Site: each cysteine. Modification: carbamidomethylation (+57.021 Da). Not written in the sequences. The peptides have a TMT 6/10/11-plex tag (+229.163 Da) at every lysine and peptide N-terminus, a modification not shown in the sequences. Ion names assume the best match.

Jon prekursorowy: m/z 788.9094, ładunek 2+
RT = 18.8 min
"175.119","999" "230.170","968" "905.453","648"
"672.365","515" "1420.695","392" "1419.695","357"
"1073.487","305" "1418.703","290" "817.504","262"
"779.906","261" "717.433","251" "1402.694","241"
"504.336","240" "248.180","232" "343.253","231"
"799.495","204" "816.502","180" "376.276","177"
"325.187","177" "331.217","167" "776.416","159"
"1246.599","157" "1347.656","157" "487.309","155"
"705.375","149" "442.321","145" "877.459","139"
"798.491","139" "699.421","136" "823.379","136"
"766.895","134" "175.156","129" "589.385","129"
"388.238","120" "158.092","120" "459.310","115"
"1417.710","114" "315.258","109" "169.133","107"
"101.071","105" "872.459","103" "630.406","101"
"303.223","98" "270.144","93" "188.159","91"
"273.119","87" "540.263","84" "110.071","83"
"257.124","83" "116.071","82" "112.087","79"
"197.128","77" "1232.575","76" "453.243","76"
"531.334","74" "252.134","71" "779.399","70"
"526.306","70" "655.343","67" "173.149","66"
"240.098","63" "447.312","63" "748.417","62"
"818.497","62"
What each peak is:
175.119  y1+ +R
672.365  y6+
1246.599  y11+
331.217  b1+ +T
388.238  b2+ +G
487.309  b3+ +V
705.375  b4+ +W[Dioxidation]
776.416  b5+ +A
905.453  b6+ +E
1402.694  b11+
158.092  y1-NH3+
273.119  y2-NH3+
655.343  y6-NH3+
1073.487  y9-NH3+
303.223  a1+
459.310  a3+
748.417  a5+
877.459  a6+
779.906  precursor-H2O++
252.134  PAT-H2O internal
270.144  PAT internal
112.087  immonium R-NH3
230.170  tag ion
Match: TGVW[Dioxidation]AEPATLDR
ID confidence: 0.90
Next best: none
PTMs: dioxidation on W4; Elemental formula: C66[13C]4H110N17[15N]O23; Monoisotopic mass: 1575.8096 Da; Backbone bonds with an ion: 7 of 11; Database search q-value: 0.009; Measured neutral mass: 1575.804 Da; Stretches of unproven order: P7-D11

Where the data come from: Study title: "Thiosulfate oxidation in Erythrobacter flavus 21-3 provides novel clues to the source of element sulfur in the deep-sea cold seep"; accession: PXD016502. The specimen is from Qipengyuania flava. Sample details: strain: 21-3; genome: CP032228; material: cells; genotype: wild type; medium: 2216E marine broth in artificial seawater. Protease used: trypsin. Fragmentation: HCD; instrument: Q Exactive Plus.